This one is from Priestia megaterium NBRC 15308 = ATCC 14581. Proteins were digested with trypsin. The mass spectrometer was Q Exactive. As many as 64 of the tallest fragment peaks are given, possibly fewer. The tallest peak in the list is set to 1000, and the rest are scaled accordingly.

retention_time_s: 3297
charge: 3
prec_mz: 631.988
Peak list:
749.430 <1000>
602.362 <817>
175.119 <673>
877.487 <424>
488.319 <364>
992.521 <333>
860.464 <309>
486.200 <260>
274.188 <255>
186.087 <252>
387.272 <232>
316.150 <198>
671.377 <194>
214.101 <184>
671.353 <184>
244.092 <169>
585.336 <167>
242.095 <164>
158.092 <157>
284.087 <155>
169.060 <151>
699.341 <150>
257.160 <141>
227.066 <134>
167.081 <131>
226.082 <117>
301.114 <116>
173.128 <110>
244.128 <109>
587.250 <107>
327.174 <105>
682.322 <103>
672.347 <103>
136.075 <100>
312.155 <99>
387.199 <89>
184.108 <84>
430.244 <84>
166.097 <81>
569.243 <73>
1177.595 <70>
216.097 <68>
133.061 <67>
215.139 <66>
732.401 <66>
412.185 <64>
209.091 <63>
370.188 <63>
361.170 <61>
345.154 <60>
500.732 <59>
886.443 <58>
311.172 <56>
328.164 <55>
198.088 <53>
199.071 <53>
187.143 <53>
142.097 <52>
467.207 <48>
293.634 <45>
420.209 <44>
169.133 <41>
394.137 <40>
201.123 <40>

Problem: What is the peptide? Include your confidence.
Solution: QMKDTIGQDQFNTLVR
Certainty: almost certain
Next best: none in contention

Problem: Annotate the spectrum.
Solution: 158.09 [y1-NH3+] | 175.12 [y1+] | 186.09 [GQ internal] | 187.14 [TI-CO internal] | 198.09 [NT-H2O internal] | 215.14 [TI internal] | 216.10 [NT internal] | 242.10 [b2-H2O+] | 244.09 [QD internal] | 244.13 [KD internal] | 257.16 [y2-NH3+] | 274.19 [y2+] | 293.63 [b5-H2O++] | 301.11 [GQD internal] | 370.19 [b3-H2O+] | 387.27 [y3+] | 430.24 [y7-H2O++] | 486.20 [b4-NH3+] | 488.32 [y4+] | 585.34 [y5-NH3+] | 587.25 [b5-NH3+] | 602.36 [y5+] | 732.40 [y6-NH3+] | 749.43 [y6+] | 860.46 [y7-NH3+] | 877.49 [y7+] | 992.52 [y8+] | 1177.60 [y10+]

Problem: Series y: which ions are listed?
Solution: y1, y2, y3, y4, y5, y6, y7, y8 and y10.